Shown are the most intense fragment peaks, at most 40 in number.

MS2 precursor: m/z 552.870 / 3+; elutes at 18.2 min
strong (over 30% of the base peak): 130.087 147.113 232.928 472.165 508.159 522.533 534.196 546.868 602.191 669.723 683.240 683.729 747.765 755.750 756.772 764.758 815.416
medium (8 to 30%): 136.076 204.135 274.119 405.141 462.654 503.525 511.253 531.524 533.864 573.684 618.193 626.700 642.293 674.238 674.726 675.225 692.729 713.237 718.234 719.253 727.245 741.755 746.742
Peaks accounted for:
y1-NH3 130.087
immonium Y 136.076
y1 147.113
y2 204.135
b3-H2O 274.119
b8++ 508.159
y5 511.253
y13+++ 533.864
y13+++ iso1 534.196
parent-H2O+++ 546.868
b9++ 573.684
b10++ 602.191
y10-NH3++ 618.193
y10++ 626.700
y6 642.293
y11-H2O++ 674.238
b11-H2O++ 674.726
b11-H2O++ iso1 675.225
y11++ 683.240
b11++ 683.729
b12-H2O++ 718.234
b12++ 727.245
b13-H2O++ 746.742
y12-H2O++ 747.765
b13++ 755.750
y12++ 756.772
Possible sequences:
#1 GSFIC[Carbamidomethyl]HC[Carbamidomethyl]DMGYSGK with a calcium ion in place of two protons (+37.947 Da) (unlocalised) (fairly high, 90%)
Protein: Fibrillin-1 (FBN1, P35555)
Location: 1301-1314
Organism: Homo sapiens
Observed mass: 1655.588 Da

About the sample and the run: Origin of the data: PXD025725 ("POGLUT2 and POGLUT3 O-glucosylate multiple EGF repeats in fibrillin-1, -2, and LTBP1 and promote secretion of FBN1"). Source organism: Homo sapiens. Experimental condition: strain: HEK293T; material: recombinant protein purified from conditioned medium; genotype: POGLUT2 and POGLUT3 double knockout; protein: FBN1 N-terminal fragment. The digesting enzyme was trypsin. Measured on Q Exactive (HCD).